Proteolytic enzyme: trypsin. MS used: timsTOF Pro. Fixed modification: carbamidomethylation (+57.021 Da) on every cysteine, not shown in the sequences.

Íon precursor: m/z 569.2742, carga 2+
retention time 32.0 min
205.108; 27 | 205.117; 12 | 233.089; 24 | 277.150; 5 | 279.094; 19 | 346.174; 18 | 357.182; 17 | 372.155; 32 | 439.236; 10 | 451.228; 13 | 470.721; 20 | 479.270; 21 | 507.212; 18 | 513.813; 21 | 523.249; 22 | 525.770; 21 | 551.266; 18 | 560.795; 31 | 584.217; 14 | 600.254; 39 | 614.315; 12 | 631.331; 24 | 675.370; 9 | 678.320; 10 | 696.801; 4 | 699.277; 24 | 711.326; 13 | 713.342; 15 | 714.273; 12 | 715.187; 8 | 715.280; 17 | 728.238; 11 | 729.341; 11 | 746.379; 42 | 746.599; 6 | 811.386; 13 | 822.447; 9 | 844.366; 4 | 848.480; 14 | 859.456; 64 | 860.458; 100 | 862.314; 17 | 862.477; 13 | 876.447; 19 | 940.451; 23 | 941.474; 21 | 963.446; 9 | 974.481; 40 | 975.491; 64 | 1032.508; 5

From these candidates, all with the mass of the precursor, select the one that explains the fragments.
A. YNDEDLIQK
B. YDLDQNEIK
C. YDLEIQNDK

B = YDLDQNEIK.

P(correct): 99%
Peak assignments:
| m/z | ion |
|---|---|
| 631.33 | y5 |
| 746.38 | y6 +D |
| 859.46 | y7 +L |
| 974.48 | y8 +D |
| 279.09 | b2 +YD |
| 507.21 | b4 +LD |
| 614.32 | y5-NH3 |
| 729.34 | y6-NH3 |
| 372.16 | int(QNE) |